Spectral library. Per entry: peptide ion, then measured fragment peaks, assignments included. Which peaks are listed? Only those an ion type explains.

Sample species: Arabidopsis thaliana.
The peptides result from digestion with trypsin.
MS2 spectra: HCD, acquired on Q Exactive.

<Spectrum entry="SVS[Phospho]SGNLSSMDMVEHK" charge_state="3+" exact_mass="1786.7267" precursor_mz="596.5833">
<mzs>159.113 187.108 266.161 284.172 343.162 395.204 413.214 488.715 512.283 514.225 532.232 563.924 588.773 612.199 627.311 643.323 645.793 674.305 717.821 752.332 758.350 801.318 889.391 976.424 1063.456</mzs>
<intensities>100 25 5 12 4 6 10 7 8 9 5 36 4 5 8 9 5 6 5 29 22 23 9 23 22</intensities>
<label>"a2" "b2" "y2-H2O" "y2" "b4-H3PO4" "y3-H2O" "y3" "y8++" "y4" "b6-H3PO4" "y9++" "parent-H3PO4+++" "y10++" "b6" "b7-H3PO4" "y5" "y11++" "y12++" "y13++" "y14-H3PO4++" "y6" "y14++" "y7" "y8" "y9"</label>
</Spectrum>
Confidence: 0.90
Other possibilities: SVSS[Phospho]GNLSSMDMVEHK (confidence 0.10)

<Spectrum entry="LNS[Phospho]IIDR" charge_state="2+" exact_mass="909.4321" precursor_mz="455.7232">
<mzs>175.119 200.139 211.108 228.134 290.146 297.156 350.193 395.133 399.182 403.230 406.735 410.241 447.211 516.314 585.336 683.310 699.378 780.328 797.355</mzs>
<intensities>40 12 24 46 37 32 45 9 15 92 39 13 16 33 96 38 100 13 29</intensities>
<label>"y1" "a2" "b2-NH3" "b2" "y2" "b3-H3PO4" "y6-H3PO4++" "b3" "y6++" "y3" "parent-H3PO4++" "b4-H3PO4" "parent-NH3++" "y4" "y5-H3PO4" "y5" "y6-H3PO4" "y6-NH3" "y6"</label>
</Spectrum>
Confidence: 0.99

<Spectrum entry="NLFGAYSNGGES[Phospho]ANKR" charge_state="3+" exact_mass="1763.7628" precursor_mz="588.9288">
<mzs>175.119 200.139 205.097 228.134 276.135 375.203 501.242 513.219 550.229 582.774 618.293 631.762 646.802 667.281 695.791 720.337 760.323 760.818 769.326 800.402 898.372 914.443 1001.478 1099.457</mzs>
<intensities>10 100 7 35 10 14 7 5 6 12 4 12 32 4 49 51 4 5 76 10 6 7 12 4</intensities>
<label>"y1" "a2" "int(FG)" "b2" "int(FGA)" "b3" "y10-H3PO4++" "y14+++" "y10++" "y11-H3PO4++" "y12-H3PO4++" "y11++" "y13-H3PO4++" "y12++" "y13++" "y14-H3PO4++" "y14-H2O++" "y14-NH3++" "y14++" "y8-H3PO4" "y8" "y9-H3PO4" "y10-H3PO4" "y10"</label>
</Spectrum>
Confidence: 0.99

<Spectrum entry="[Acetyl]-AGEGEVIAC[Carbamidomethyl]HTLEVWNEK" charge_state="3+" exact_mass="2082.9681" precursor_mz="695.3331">
<mzs>159.076 171.076 187.071 244.093 286.140 300.119 357.141 390.198 486.183 576.278 578.293 585.248 658.308 675.345 689.326 750.369 799.903 804.387 864.424 892.935 917.477 985.969 1018.524 1155.583 1386.651</mzs>
<intensities>23 20 93 28 13 35 20 13 31 18 21 14 20 18 17 67 56 16 17 100 10 23 17 12 10</intensities>
<label>"int(GE-CO)" "b2" "int(GE)" "int(NE)" "int(GEV)" "b3" "b4" "y3" "b5" "y4" "y9++" "b6" "y10++" "y5" "parent-H2O+++" "y12++" "y13++" "y6" "y14++" "y15++" "y7" "y17++" "y8" "y9" "y11"</label>
</Spectrum>
Confidence: 0.99